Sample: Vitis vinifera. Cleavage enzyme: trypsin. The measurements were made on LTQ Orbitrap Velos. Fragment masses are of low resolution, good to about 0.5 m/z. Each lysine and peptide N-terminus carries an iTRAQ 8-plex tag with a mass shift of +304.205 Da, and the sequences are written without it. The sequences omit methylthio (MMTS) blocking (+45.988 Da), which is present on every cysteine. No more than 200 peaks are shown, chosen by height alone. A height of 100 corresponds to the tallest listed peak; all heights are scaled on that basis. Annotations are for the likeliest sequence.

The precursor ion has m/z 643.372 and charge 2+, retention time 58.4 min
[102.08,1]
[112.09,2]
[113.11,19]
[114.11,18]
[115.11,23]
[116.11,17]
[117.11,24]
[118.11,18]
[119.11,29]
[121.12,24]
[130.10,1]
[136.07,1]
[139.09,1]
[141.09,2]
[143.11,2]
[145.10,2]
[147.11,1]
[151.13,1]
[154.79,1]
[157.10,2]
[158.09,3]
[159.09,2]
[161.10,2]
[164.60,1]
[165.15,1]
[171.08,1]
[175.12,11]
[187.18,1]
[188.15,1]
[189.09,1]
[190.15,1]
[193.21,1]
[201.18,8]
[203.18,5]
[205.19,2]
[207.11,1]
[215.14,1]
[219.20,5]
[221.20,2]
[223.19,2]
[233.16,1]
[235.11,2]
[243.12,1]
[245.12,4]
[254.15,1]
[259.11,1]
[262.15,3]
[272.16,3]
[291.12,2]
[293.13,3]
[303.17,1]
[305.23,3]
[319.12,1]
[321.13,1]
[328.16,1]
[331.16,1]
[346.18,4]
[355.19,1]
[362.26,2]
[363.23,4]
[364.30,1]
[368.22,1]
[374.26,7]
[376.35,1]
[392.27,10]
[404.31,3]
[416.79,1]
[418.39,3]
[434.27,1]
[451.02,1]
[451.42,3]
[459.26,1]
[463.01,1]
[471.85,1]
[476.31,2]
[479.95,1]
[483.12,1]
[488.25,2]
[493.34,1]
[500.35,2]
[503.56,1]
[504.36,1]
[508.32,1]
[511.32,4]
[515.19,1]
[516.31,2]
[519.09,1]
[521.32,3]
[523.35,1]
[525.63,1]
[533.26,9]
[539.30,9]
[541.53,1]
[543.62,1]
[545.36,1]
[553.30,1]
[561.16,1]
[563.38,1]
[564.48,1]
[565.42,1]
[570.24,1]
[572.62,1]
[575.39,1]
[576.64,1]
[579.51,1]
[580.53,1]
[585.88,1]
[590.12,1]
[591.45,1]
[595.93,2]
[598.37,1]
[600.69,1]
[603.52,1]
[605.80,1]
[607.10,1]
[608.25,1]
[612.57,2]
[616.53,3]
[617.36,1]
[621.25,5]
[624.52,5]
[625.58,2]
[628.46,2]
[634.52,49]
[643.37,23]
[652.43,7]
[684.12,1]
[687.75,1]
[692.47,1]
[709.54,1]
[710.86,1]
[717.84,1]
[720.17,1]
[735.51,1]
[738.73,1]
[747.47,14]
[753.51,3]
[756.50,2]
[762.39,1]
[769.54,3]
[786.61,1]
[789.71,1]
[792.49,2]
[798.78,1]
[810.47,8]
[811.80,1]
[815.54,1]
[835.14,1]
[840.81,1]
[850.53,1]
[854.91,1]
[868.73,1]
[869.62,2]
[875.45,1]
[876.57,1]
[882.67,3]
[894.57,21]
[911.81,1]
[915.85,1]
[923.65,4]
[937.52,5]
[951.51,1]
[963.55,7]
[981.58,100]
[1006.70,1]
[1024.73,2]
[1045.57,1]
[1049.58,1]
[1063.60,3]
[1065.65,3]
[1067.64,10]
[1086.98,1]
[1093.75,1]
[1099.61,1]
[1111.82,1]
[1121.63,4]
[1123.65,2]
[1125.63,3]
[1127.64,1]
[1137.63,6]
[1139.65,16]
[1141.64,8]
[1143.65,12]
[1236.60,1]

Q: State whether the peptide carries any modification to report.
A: No.

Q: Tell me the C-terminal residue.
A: Arginine, i.e. R.

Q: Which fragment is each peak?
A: 175.12 y(1) +R, 262.15 y(2) +S, 363.23 y(3) +T, 476.31 y(4) +L, 533.26 y(5) +G, 747.47 y(7) +LT, 374.26 y(7)^2+, 894.57 y(8) +F, 392.27 b(1) +S, 539.30 b(2) +F, 652.43 b(3) +L, 753.51 b(4) +T, 810.47 b(5) +G, 923.65 b(6) +L, 158.09 y(1)-17, 245.12 y(2)-17, 346.18 y(3)-17, 521.32 b(2)-18, 511.32 a(2), 624.52 a(3)

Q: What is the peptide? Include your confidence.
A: SFLTGLTSR
Confidence: 0.99

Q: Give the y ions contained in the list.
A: y1, y2, y3, y4, y5, y7 and y8.

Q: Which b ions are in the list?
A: b1, b2, b3, b4, b5 and b6.

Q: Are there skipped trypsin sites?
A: No missed cleavages.